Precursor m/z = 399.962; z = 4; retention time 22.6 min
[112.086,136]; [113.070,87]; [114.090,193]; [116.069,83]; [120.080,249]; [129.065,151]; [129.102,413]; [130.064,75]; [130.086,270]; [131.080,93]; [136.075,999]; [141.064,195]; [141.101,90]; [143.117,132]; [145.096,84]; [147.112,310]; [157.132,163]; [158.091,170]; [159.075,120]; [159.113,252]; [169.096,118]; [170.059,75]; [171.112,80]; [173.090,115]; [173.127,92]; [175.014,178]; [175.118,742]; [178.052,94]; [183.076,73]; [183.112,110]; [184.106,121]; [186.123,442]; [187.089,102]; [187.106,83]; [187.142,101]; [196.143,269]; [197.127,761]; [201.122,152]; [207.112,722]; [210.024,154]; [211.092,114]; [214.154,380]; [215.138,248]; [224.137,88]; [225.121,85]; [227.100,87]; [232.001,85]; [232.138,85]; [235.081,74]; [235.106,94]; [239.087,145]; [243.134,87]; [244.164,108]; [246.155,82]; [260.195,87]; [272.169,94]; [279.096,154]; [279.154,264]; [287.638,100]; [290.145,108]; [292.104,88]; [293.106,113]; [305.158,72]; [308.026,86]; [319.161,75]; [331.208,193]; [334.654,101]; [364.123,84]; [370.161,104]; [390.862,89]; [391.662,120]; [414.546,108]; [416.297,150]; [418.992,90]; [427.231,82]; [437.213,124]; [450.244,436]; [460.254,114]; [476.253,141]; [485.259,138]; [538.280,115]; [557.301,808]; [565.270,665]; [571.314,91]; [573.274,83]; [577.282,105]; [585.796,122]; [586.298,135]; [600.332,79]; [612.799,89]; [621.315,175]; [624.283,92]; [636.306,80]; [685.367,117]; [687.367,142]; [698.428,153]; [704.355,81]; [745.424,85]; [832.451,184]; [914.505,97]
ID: ELIASNHSAEEIRK
Certainty: good, 90%
Calculated mass: 1595.8267 Da; Backbone bonds with an ion: 8 of 13; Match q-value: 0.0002; From protein: Amidophosphoribosyltransferase (purF, A0A0K2GAX0); Protein's organism: Nitrospira moscoviensis; Neutral mass: 1595.819 Da; Order taken from the database: E1-L2, S5-N6, A9-E11, I12-R13
Fragment annotation: y1-18 at 129.102; y1 at 147.112; y1-17 at 130.086; a2 at 215.138; y7 at 832.451; y11^2 at 621.315; y3 at 416.297; y8-18^2 at 476.253; y8^2 at 485.259; immonium R-17 at 112.086; y10^2 isotope at 586.298; y10^2 at 585.796; y11^3 at 414.546; y10-17^2 at 577.282; y11-17^2 at 612.799; b2 at 243.134; y6 at 745.424; b2-18 at 225.121

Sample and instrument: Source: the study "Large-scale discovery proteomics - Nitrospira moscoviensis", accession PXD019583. The material is from Nitrospira moscoviensis. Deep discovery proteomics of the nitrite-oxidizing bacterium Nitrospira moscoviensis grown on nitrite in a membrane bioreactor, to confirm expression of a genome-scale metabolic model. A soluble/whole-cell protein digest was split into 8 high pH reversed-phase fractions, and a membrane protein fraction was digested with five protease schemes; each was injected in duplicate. The sample: run type: fraction series; strain: M-1; genome: NZ_CP011801.1; material: cells; medium: NOB mineral salts medium with nitrite; setting: membrane bioreactor, steady state; extract: soluble protein fraction, high pH reversed-phase fractionated; fraction: high pH fraction 2. The proteins were cleaved with trypsin. The data come from Q Exactive.